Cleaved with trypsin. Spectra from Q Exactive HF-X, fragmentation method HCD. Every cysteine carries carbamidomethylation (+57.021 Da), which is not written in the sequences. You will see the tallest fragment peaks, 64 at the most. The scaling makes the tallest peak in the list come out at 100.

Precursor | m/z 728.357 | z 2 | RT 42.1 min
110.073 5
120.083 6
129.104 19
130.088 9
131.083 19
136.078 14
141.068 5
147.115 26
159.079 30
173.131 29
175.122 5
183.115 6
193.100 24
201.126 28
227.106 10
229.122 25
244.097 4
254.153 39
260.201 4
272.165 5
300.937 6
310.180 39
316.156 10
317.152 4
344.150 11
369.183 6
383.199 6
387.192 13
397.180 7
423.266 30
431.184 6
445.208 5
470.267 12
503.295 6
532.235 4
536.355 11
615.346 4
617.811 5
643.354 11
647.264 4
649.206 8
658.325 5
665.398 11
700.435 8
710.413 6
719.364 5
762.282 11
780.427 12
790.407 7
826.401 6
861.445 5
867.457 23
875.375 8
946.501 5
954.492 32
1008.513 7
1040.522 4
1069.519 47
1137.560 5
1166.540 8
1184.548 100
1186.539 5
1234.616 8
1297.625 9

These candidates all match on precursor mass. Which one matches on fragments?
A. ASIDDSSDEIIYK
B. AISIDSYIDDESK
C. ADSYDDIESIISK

A: ASIDDSSDEIIYK. b and y ions matched to peaks: 14 for A, 3 for B and 1 for C.

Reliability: near certain, 99%
What each peak is:
y1-H2O 129.104
y1-NH3 130.088
a2 131.083
imm. Y 136.078
b2-H2O 141.068
y1 147.115
b2 159.079
int. SI-CO 173.131
int. SI-H2O 183.115
int. SI 201.126
int. ID 229.122
b3-H2O 254.153
b3 272.165
y2 310.180
int. SID 316.156
int. IDD 344.150
b4-H2O 369.183
b4 387.192
y3 423.266
int. SIDD 431.184
y4 536.355
y5 665.398
y6 780.427
y7 867.457
y8 954.492
y9 1069.519
y10-H2O 1166.540
y10 1184.548
y11 1297.625